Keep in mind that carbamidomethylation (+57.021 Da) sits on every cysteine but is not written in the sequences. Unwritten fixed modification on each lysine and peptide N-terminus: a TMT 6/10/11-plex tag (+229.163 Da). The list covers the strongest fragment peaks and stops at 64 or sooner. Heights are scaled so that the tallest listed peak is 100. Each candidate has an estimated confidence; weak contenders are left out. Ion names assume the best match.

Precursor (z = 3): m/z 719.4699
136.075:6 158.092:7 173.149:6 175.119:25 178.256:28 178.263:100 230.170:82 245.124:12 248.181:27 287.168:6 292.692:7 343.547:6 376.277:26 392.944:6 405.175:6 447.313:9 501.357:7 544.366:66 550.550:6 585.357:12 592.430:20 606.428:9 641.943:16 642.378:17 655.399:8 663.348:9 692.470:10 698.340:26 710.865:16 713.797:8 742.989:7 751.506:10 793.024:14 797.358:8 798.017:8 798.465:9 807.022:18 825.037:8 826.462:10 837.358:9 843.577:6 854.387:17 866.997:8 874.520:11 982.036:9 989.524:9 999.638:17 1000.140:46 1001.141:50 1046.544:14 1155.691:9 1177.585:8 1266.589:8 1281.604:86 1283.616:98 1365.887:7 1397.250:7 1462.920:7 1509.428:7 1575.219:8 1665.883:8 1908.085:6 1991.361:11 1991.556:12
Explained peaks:
376.277,y1
447.313,y2
544.366,y3
874.520,y6
1155.691,y9
501.357,b3++
606.428,b5++
641.943,b6++
692.470,b7++
742.989,b8++
807.022,b9++
655.399,y4-NH3
798.017,b9-H2O++
713.797,prec-NH3+++
230.170,tag ion
Peptide: KGKPLATTQPAK [almost certain, 99%]
Chemical formula: C87[13C]16H178N20[15N]4O24; Calculated mass: 2155.3864 Da; Share of listed intensity explained: 25%; Bond coverage: 8 of 11; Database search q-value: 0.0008; Order not shown by the fragments: K1-K3, P4-L5

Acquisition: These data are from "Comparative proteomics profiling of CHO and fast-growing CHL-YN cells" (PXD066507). Material from Cricetulus griseus was analysed. Conditions of this sample: tmt channels: CHO-K1-IgG cells, CHL-YN-IgG cells, lung tissue (triplicates); fraction: 23. Digestion enzyme: trypsin. Instrument and fragmentation method: Orbitrap Fusion Lumos, HCD.